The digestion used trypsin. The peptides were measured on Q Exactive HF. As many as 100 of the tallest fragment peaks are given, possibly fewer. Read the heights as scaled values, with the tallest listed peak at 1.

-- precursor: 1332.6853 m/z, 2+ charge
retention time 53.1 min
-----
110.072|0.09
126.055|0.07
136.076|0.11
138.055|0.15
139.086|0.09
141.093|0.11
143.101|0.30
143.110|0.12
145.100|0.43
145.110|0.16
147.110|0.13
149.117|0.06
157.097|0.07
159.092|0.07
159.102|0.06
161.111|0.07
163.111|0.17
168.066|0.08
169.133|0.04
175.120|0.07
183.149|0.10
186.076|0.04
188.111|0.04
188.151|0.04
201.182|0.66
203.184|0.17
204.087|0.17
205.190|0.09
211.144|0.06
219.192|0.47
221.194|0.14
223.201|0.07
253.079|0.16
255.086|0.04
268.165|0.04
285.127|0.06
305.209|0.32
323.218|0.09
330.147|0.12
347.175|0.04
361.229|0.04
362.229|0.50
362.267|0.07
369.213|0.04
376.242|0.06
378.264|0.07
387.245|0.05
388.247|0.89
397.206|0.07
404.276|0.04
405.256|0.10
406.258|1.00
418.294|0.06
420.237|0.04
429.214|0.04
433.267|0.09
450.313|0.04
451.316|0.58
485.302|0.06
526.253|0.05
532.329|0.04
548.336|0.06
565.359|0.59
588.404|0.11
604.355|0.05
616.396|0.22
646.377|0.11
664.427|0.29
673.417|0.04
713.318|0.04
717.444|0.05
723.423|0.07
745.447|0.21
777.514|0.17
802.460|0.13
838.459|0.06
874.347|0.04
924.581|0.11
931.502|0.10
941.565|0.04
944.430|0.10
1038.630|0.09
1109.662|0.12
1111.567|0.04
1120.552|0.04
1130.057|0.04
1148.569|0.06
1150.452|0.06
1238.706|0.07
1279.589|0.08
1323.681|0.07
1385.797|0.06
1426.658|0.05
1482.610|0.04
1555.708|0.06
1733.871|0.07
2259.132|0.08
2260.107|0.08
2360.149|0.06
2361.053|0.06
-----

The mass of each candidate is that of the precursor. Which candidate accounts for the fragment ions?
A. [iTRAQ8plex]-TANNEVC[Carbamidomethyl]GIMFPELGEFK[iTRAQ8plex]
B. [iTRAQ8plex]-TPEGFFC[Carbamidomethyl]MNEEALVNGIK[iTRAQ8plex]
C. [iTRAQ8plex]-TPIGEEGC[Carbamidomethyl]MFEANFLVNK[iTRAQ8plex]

Option C. b and y ions with a match: 4 for A, 4 for B and 20 for C.

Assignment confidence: 99%
Peak labels: 451.32 -> y1 | 565.36 -> y2 | 664.43 -> y3 | 777.51 -> y4 | 924.58 -> y5 | 1038.63 -> y6 | 1109.66 -> y7 | 1238.71 -> y8 | 1733.87 -> y12 | 2259.13 -> y17 | 1130.06 -> y17^2 | 406.26 -> b1 | 616.40 -> b3 | 673.42 -> b4 | 802.46 -> b5 | 931.50 -> b6 | 1148.57 -> b8 | 1279.59 -> b9 | 1426.66 -> b10 | 1555.71 -> b11 | 548.34 -> y2-17 | 485.30 -> b2-18 | 378.26 -> a1 | 588.40 -> a3 | 1323.68 -> precursor-18^2 | 268.17 -> int(PIG) | 397.21 -> int(PIGE) | 526.25 -> int(PIGEE)